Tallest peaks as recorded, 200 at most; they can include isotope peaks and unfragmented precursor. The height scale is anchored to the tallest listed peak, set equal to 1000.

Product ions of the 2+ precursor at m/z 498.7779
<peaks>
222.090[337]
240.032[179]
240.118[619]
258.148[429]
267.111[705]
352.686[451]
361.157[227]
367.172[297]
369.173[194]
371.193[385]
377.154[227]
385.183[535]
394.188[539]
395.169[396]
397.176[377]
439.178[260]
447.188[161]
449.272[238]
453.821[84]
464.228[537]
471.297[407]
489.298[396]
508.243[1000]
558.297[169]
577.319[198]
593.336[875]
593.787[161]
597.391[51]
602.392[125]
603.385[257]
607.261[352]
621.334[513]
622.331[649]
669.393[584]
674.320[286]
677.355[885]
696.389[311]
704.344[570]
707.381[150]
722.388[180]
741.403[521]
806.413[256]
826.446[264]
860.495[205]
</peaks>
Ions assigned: 489.298: y4, 602.392: y5 +L, 267.111: b2 +HE, 395.169: b3 +Q, 508.243: b4 +L, 621.334: b5 +I, 722.388: b6 +T, 258.148: y2-NH3, 471.297: y4-H2O, 377.154: b3-H2O, 352.686: b6-H2O++, 367.172: a3, 371.193: EQL internal
Shortlist:
1. HEQLITQK (confidence 0.99)
Mods: none | Monoisotopic mass: 995.5400 Da | Precursor error: +1.3 ppm | Cleavages seen: 5 of 7 | Source protein: Bacterial non-heme ferritin (ftnA, P0A9A0) | Organism: Escherichia coli

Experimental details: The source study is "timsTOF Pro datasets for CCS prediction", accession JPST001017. Species sampled: Escherichia coli. Digestion was done with trypsin. The mass spectrometer used for acquisition was timsTOF Pro.